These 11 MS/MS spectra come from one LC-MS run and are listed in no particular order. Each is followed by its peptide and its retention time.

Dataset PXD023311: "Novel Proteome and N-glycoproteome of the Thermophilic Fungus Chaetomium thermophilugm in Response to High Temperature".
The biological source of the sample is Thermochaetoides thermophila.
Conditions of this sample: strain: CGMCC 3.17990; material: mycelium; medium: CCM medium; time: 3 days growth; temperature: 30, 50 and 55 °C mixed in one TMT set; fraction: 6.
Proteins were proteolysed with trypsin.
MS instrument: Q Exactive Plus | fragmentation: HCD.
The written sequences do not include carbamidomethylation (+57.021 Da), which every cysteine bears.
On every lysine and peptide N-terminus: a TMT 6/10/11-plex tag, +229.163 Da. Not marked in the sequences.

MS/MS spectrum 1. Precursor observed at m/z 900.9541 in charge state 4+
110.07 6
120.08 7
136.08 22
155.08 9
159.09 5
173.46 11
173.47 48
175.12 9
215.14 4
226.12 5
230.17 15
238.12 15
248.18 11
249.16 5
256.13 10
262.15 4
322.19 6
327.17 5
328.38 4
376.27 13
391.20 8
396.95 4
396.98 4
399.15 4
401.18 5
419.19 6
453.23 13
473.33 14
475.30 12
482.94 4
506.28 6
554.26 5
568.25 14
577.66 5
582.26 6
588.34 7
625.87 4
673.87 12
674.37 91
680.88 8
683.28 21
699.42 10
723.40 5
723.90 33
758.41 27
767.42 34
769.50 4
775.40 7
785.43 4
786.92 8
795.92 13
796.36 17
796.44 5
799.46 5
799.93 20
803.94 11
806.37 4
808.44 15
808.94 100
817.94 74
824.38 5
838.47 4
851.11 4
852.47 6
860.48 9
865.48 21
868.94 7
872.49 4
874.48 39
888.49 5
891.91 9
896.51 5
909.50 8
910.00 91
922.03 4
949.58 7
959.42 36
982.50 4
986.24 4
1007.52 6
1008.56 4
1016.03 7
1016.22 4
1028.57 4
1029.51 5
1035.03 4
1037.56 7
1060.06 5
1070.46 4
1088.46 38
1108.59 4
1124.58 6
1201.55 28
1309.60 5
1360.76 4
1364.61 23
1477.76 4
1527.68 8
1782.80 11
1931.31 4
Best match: KNFTPEGDVSTIAPGTYYLEYIDDMFR
Match confidence: almost certain, 99%
Marked peaks: 175.12 -> y1+; 322.19 -> y2+; 453.23 -> y3+; 568.25 -> y4+; 683.28 -> y5+; 796.36 -> y6+; 959.42 -> y7+; 1088.46 -> y8+; 1201.55 -> y9+; 1364.61 -> y10+; 1527.68 -> y11+; 1782.80 -> y14+; 891.91 -> y14++; 949.58 -> b4+; 475.30 -> b4++; 588.34 -> b6++; 674.37 -> b8++; 723.90 -> b9++; 767.42 -> b10++; 817.94 -> b11++; 874.48 -> b12++; 910.00 -> b13++; 1037.56 -> b16++; 1070.46 -> y8-H2O+; 758.41 -> b10-H2O++; 808.94 -> b11-H2O++; 865.48 -> b12-H2O++; 155.08 -> internal-PG; 215.14 -> internal-TI; 226.12 -> internal-APG; 238.12 -> internal-PGT-H2O; 256.13 -> internal-PGT; 327.17 -> internal-APGT; 399.15 -> internal-PEGD; 419.19 -> internal-PGTY; 582.26 -> internal-PGTYY; 120.08 -> immonium F; 136.08 -> immonium Y; 230.17 -> tag ion
RT (min): 35.3

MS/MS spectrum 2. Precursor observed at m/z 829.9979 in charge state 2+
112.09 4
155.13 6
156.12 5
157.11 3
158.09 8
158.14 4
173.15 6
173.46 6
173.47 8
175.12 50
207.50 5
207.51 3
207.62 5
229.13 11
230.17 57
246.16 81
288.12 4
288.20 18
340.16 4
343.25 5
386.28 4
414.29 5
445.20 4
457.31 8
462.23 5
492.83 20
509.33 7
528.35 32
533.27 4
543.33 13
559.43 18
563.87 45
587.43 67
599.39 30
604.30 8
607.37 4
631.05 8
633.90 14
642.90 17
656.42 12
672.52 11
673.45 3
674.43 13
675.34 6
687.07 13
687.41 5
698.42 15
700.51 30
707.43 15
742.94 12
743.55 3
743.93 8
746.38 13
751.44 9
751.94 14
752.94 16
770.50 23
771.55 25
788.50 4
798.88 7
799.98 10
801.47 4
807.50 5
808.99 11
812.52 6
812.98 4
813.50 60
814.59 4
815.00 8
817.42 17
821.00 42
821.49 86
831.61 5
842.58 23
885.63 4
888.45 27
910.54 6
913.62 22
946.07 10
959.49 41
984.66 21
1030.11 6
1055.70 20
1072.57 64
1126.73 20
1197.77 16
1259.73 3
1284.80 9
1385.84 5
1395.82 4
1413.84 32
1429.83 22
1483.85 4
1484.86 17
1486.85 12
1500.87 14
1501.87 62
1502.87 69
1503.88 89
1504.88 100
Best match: KLAAAAAAASEAR
Match confidence: almost certain, 99%
Marked peaks: 175.12 -> y1+; 246.16 -> y2+; 462.23 -> y4+; 533.27 -> y5+; 604.30 -> y6+; 675.34 -> y7+; 746.38 -> y8+; 817.42 -> y9+; 888.45 -> y10+; 959.49 -> y11+; 1072.57 -> y12+; 587.43 -> b1+; 700.51 -> b2+; 771.55 -> b3+; 842.58 -> b4+; 913.62 -> b5+; 984.66 -> b6+; 492.83 -> b6++; 1055.70 -> b7+; 528.35 -> b7++; 1126.73 -> b8+; 563.87 -> b8++; 1197.77 -> b9+; 599.39 -> b9++; 1284.80 -> b10+; 642.90 -> b10++; 1413.84 -> b11+; 707.43 -> b11++; 742.94 -> b12++; 157.11 -> y1-H2O+; 158.09 -> y1-NH3+; 229.13 -> y2-NH3+; 445.20 -> y4-NH3+; 633.90 -> b10-H2O++; 698.42 -> b11-H2O++; 559.43 -> a1+; 672.52 -> a2+; 743.55 -> a3+; 814.59 -> a4+; 885.63 -> a5+; 1385.84 -> a11+; 821.00 -> precursor-H2O++; 821.49 -> precursor-NH3++; 288.12 -> internal-ASE; 112.09 -> immonium R-NH3; 230.17 -> tag ion
RT (min): 16.4

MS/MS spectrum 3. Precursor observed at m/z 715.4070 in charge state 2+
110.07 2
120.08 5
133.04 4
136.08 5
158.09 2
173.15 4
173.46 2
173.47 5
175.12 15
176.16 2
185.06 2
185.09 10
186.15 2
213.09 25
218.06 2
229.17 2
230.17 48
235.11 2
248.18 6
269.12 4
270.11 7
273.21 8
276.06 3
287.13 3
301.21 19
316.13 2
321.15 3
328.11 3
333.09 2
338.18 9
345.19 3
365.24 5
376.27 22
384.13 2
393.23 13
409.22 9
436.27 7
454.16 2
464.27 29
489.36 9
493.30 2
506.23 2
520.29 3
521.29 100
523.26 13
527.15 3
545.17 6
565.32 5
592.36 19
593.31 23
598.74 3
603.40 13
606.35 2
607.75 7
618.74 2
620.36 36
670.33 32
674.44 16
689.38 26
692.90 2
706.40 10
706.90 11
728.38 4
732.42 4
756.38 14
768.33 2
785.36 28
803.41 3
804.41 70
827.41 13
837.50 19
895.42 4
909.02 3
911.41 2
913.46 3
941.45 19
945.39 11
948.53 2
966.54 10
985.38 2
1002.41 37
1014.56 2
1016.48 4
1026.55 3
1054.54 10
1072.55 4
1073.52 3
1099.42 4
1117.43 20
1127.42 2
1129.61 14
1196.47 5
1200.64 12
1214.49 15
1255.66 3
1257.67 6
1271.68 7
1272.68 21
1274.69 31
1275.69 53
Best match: AYEYANLK
Match confidence: almost certain, 99%
Marked peaks: 376.27 -> y1+; 489.36 -> y2+; 603.40 -> y3+; 674.44 -> y4+; 837.50 -> y5+; 966.54 -> y6+; 1129.61 -> y7+; 301.21 -> b1+; 464.27 -> b2+; 593.31 -> b3+; 756.38 -> b4+; 827.41 -> b5+; 941.45 -> b6+; 1054.54 -> b7+; 948.53 -> y6-H2O+; 273.21 -> a1+; 436.27 -> a2+; 728.38 -> a4+; 913.46 -> a6+; 1026.55 -> a7+; 706.40 -> precursor-H2O++; 706.90 -> precursor-NH3++; 136.08 -> immonium Y; 230.17 -> tag ion
RT (min): 19.8

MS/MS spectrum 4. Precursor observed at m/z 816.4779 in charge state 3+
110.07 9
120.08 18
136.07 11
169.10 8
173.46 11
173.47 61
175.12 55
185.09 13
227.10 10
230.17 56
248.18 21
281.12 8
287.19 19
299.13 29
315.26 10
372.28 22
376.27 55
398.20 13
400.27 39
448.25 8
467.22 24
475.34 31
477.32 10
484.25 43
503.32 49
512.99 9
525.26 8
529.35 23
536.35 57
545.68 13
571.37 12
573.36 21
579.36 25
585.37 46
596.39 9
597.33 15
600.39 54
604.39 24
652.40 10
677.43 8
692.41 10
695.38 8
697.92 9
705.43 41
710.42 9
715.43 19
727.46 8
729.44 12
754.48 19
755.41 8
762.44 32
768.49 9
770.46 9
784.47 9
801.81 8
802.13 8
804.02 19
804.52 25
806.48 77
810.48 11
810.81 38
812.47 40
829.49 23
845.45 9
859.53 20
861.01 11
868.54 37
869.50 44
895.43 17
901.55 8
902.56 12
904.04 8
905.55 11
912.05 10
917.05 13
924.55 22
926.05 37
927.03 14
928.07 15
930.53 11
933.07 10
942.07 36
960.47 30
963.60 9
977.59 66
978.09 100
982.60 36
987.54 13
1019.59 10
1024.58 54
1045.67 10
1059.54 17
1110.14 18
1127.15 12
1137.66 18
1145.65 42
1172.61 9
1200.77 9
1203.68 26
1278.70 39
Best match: GLPVSEKPQEITILPPDR
Match confidence: almost certain, 99%
Marked peaks: 175.12 -> y1+; 484.25 -> y4+; 597.33 -> y5+; 710.42 -> y6+; 924.55 -> y8+; 1278.70 -> y11+; 1024.58 -> y16++; 287.19 -> b1+; 400.27 -> b2+; 596.39 -> b4+; 812.47 -> b6+; 585.37 -> b7++; 697.92 -> b9++; 762.44 -> b10++; 869.50 -> b12++; 926.05 -> b13++; 982.60 -> b14++; 467.22 -> y4-NH3+; 692.41 -> y6-H2O+; 861.01 -> b12-NH3++; 917.05 -> b13-H2O++; 372.28 -> a2+; 810.48 -> precursor-H2O+++; 810.81 -> precursor-NH3+++; 770.46 -> internal-PVSEK; 230.17 -> tag ion
RT (min): 24.1

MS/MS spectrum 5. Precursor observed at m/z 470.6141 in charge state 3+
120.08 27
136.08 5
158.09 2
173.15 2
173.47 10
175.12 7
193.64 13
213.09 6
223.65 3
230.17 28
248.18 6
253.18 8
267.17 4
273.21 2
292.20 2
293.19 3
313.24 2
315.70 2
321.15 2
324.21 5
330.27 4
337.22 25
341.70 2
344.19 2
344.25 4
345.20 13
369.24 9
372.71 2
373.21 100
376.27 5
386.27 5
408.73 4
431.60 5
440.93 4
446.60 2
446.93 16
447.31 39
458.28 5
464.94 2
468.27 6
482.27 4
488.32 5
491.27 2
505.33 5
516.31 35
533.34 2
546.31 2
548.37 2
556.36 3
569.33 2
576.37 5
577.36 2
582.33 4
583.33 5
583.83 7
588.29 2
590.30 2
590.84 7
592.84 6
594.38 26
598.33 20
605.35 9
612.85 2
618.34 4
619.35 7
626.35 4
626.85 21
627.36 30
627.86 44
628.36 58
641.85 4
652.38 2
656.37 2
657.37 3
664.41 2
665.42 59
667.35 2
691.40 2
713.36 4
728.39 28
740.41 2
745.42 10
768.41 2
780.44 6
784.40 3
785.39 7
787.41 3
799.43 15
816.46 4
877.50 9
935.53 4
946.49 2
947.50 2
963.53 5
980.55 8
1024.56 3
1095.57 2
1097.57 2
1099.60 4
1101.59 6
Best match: RFPDAFKA
Match confidence: almost certain, 99%
Marked peaks: 447.31 -> y2+; 594.38 -> y3+; 665.42 -> y4+; 780.44 -> y5+; 877.50 -> y6+; 1024.56 -> y7+; 386.27 -> b1+; 193.64 -> b1++; 533.34 -> b2+; 267.17 -> b2++; 315.70 -> b3++; 745.42 -> b4+; 373.21 -> b4++; 816.46 -> b5+; 408.73 -> b5++; 963.53 -> b6+; 482.27 -> b6++; 576.37 -> y3-H2O+; 516.31 -> b2-NH3+; 728.39 -> b4-NH3+; 799.43 -> b5-NH3+; 946.49 -> b6-NH3+; 652.38 -> b7-NH3++; 935.53 -> a6+; 213.09 -> internal-PD; 505.33 -> internal-FK; 691.40 -> internal-DAFK; 120.08 -> immonium F; 230.17 -> tag ion; 947.50 -> b6-NH3+ 13C
RT (min): 20.0

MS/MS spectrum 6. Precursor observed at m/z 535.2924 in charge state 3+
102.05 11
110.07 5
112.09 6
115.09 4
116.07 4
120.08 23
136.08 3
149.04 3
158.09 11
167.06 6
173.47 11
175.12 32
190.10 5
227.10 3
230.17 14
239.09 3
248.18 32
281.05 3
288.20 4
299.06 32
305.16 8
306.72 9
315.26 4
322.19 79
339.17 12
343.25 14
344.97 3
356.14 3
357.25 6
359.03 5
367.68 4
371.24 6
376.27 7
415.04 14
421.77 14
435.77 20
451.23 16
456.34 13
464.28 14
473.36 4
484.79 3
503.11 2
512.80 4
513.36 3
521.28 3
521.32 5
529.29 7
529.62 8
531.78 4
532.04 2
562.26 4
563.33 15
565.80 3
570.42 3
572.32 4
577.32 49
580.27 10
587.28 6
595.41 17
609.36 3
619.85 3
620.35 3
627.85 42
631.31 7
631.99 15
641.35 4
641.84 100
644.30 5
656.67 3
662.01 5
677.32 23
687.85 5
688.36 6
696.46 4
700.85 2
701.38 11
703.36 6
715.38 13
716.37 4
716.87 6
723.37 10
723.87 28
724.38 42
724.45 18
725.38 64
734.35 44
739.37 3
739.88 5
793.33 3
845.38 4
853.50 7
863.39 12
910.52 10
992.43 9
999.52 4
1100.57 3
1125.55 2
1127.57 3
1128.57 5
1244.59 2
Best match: LLREEGPEEFR
Match confidence: almost certain, 99%
Marked peaks: 175.12 -> y1+; 322.19 -> y2+; 451.23 -> y3+; 580.27 -> y4+; 677.32 -> y5+; 339.17 -> y5++; 734.35 -> y6+; 367.68 -> y6++; 863.39 -> y7+; 992.43 -> y8+; 631.31 -> y10++; 343.25 -> b1+; 456.34 -> b2+; 306.72 -> b3++; 371.24 -> b4++; 435.77 -> b5++; 464.28 -> b6++; 512.80 -> b7++; 577.32 -> b8++; 641.84 -> b9++; 715.38 -> b10++; 158.09 -> y1-NH3+; 305.16 -> y2-NH3+; 562.26 -> y4-H2O+; 845.38 -> y7-H2O+; 1244.59 -> y10-NH3+; 595.41 -> b3-NH3+; 724.45 -> b4-NH3+; 853.50 -> b5-NH3+; 910.52 -> b6-NH3+; 315.26 -> a1+; 529.29 -> precursor-H2O+++; 227.10 -> internal-PE; 356.14 -> internal-PEE; 102.05 -> immonium E; 112.09 -> immonium R-NH3; 120.08 -> immonium F; 230.17 -> tag ion; 529.62 -> precursor-H2O+++ 13C
RT (min): 18.1

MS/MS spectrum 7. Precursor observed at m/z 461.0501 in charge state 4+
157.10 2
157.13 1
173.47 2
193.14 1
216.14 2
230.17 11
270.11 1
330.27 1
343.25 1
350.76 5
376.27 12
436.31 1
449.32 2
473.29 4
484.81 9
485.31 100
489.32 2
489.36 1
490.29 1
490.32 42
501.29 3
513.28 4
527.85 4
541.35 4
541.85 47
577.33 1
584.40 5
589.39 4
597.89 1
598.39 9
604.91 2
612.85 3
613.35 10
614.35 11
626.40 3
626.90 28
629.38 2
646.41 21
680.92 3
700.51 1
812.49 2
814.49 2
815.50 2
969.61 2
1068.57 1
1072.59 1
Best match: LKPGDLIGVNK
Match confidence: almost certain, 99%
Marked peaks: 376.27 -> y1+; 490.32 -> y2+; 589.39 -> y3+; 646.41 -> y4+; 343.25 -> b1+; 700.51 -> b2+; 350.76 -> b2++; 969.61 -> b5+; 485.31 -> b5++; 541.85 -> b6++; 598.39 -> b7++; 626.90 -> b8++; 473.29 -> y2-NH3+; 629.38 -> y4-NH3+; 157.10 -> internal-GV; 270.11 -> internal-PGD; 230.17 -> tag ion
RT (min): 22.6

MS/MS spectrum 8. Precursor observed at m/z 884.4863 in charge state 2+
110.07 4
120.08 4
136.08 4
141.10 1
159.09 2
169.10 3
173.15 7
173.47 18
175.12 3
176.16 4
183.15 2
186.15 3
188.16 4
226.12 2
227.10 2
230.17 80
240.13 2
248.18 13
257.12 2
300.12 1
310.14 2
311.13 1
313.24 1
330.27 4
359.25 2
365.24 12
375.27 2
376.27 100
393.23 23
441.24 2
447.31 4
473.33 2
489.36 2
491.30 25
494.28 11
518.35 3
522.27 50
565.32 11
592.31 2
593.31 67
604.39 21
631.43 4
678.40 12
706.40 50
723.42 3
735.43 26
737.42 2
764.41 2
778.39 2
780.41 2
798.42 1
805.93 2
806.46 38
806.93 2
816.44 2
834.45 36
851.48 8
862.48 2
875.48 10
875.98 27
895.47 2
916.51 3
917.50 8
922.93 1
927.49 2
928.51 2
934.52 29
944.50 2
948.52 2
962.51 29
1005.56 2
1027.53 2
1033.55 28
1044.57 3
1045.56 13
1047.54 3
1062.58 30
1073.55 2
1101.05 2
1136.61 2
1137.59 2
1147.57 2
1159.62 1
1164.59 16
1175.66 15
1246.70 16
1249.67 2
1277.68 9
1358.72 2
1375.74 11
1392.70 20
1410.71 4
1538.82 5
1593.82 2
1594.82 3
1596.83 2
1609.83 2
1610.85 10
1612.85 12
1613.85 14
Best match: YEAIQQAMLDK
Match confidence: almost certain, 99%
Marked peaks: 376.27 -> y1+; 491.30 -> y2+; 604.39 -> y3+; 735.43 -> y4+; 806.46 -> y5+; 934.52 -> y6+; 1062.58 -> y7+; 1175.66 -> y8+; 1246.70 -> y9+; 1375.74 -> y10+; 393.23 -> b1+; 522.27 -> b2+; 593.31 -> b3+; 706.40 -> b4+; 834.45 -> b5+; 962.51 -> b6+; 1033.55 -> b7+; 1164.59 -> b8+; 1277.68 -> b9+; 1392.70 -> b10+; 359.25 -> y1-NH3+; 916.51 -> y6-H2O+; 917.50 -> y6-NH3+; 1044.57 -> y7-H2O+; 1045.56 -> y7-NH3+; 1358.72 -> y10-NH3+; 816.44 -> b5-H2O+; 944.50 -> b6-H2O+; 1147.57 -> b8-NH3+; 365.24 -> a1+; 494.28 -> a2+; 565.32 -> a3+; 678.40 -> a4+; 1005.56 -> a7+; 1249.67 -> a9+; 875.48 -> precursor-H2O++; 875.98 -> precursor-NH3++; 257.12 -> internal-QQ; 441.24 -> internal-AIQQ; 136.08 -> immonium Y; 230.17 -> tag ion
RT (min): 27.7

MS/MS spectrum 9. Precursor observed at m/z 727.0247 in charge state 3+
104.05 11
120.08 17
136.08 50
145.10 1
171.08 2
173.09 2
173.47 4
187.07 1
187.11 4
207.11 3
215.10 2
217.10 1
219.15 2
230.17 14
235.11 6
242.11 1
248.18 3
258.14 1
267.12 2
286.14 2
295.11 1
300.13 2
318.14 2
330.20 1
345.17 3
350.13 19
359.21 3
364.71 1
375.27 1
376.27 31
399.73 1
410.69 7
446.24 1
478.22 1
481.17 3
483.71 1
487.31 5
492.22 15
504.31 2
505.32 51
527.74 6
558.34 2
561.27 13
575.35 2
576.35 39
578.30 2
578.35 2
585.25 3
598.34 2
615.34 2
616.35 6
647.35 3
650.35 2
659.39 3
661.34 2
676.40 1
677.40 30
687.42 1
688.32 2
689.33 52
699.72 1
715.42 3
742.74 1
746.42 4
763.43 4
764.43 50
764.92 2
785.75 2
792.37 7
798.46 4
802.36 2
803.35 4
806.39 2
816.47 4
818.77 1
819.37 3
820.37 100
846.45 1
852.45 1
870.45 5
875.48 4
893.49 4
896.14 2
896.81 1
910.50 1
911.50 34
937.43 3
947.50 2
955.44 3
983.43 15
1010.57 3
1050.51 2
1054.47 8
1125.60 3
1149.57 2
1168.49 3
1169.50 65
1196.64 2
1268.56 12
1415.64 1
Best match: ESDQMYADVFSTAEK
Match confidence: almost certain, 99%
Marked peaks: 376.27 -> y1+; 505.32 -> y2+; 576.35 -> y3+; 677.40 -> y4+; 764.43 -> y5+; 911.50 -> y6+; 1010.57 -> y7+; 1125.60 -> y8+; 1196.64 -> y9+; 359.21 -> b1+; 446.24 -> b2+; 561.27 -> b3+; 689.33 -> b4+; 820.37 -> b5+; 983.43 -> b6+; 1054.47 -> b7+; 1169.50 -> b8+; 1268.56 -> b9+; 1415.64 -> b10+; 487.31 -> y2-H2O+; 558.34 -> y3-H2O+; 659.39 -> y4-H2O+; 330.20 -> y4-H2O++; 746.42 -> y5-H2O+; 893.49 -> y6-H2O+; 802.36 -> b5-H2O+; 803.35 -> b5-NH3+; 661.34 -> a4+; 792.37 -> a5+; 955.44 -> a6+; 145.10 -> internal-TA-CO; 173.09 -> internal-TA; 187.07 -> internal-AD; 187.11 -> internal-DV-CO; 207.11 -> internal-YA-CO; 215.10 -> internal-DV; 235.11 -> internal-YA; 267.12 -> internal-MY-CO; 286.14 -> internal-ADV; 295.11 -> internal-MY; 350.13 -> internal-YAD; 481.17 -> internal-MYAD; 104.05 -> immonium M; 120.08 -> immonium F; 136.08 -> immonium Y; 230.17 -> tag ion
RT (min): 27.0

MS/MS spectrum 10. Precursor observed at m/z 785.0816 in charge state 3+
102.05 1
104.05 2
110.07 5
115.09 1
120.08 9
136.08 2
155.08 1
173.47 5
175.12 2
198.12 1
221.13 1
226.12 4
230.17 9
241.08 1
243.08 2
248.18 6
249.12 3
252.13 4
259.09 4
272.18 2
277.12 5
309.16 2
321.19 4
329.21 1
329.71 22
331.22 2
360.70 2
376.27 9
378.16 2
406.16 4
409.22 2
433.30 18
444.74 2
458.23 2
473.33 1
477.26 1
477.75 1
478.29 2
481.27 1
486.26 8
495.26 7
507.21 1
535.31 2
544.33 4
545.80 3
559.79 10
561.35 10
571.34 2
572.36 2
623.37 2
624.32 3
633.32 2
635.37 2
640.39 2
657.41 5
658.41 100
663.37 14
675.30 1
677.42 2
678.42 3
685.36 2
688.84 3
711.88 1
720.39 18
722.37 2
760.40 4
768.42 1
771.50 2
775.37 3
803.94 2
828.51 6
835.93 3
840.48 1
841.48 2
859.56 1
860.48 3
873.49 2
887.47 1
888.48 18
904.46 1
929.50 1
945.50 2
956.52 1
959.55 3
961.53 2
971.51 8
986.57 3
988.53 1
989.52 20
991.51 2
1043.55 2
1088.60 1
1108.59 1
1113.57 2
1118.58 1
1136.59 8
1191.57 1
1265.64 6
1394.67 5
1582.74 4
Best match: TFGQGPATFEEMGIPQGK
Match confidence: almost certain, 99%
Marked peaks: 376.27 -> y1+; 433.30 -> y2+; 561.35 -> y3+; 658.41 -> y4+; 329.71 -> y4++; 771.50 -> y5+; 828.51 -> y6+; 959.55 -> y7+; 1088.60 -> y8+; 331.22 -> b1+; 478.29 -> b2+; 535.31 -> b3+; 663.37 -> b4+; 720.39 -> b5+; 888.48 -> b7+; 989.52 -> b8+; 1136.59 -> b9+; 1265.64 -> b10+; 1394.67 -> b11+; 1582.74 -> b13+; 544.33 -> y3-NH3+; 640.39 -> y4-H2O+; 321.19 -> y4-NH3++; 971.51 -> b8-H2O+; 1118.58 -> b9-H2O+; 635.37 -> a4+; 860.48 -> a7+; 961.53 -> a8+; 1108.59 -> a9+; 155.08 -> internal-GP; 198.12 -> internal-PQ-CO; 221.13 -> internal-TF-CO; 226.12 -> internal-PQ; 241.08 -> internal-EE-H2O; 249.12 -> internal-TF; 259.09 -> internal-EE; 277.12 -> internal-FE; 378.16 -> internal-TFE; 406.16 -> internal-FEE; 507.21 -> internal-TFEE; 675.30 -> internal-PATFEE; 102.05 -> immonium E; 104.05 -> immonium M; 120.08 -> immonium F; 230.17 -> tag ion
RT (min): 28.0

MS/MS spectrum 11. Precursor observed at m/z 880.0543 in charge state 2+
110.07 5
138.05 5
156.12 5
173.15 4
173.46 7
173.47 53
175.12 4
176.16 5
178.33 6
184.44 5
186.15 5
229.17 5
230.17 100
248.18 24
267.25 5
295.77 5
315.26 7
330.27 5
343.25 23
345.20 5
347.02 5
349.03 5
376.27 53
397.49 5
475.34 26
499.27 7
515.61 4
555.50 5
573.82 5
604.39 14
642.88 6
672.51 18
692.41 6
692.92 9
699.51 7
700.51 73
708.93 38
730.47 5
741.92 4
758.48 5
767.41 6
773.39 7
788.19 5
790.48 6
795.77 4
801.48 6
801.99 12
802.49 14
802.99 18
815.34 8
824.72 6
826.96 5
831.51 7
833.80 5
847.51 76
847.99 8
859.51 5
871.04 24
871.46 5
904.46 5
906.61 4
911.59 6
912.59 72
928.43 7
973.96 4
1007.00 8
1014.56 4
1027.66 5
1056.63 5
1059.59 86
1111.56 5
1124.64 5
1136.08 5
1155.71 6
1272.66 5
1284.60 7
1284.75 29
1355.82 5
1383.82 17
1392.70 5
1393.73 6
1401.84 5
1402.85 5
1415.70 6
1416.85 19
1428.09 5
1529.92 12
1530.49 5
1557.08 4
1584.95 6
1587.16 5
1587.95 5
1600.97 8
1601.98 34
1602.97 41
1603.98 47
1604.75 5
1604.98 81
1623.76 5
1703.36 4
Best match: IKPDGSVEVK
Match confidence: highly likely, 90%
Marked peaks: 376.27 -> y1+; 475.34 -> y2+; 604.39 -> y3+; 790.48 -> y5+; 847.51 -> y6+; 1059.59 -> y8+; 1416.85 -> y9+; 708.93 -> y9++; 343.25 -> b1+; 700.51 -> b2+; 912.59 -> b4+; 1056.63 -> b6+; 1155.71 -> b7+; 1284.75 -> b8+; 642.88 -> b8++; 1383.82 -> b9+; 692.41 -> b9++; 315.26 -> a1+; 672.51 -> a2+; 1355.82 -> a9+; 871.04 -> precursor-H2O++; 230.17 -> tag ion; 692.92 -> b9++ 13C
RT (min): 15.7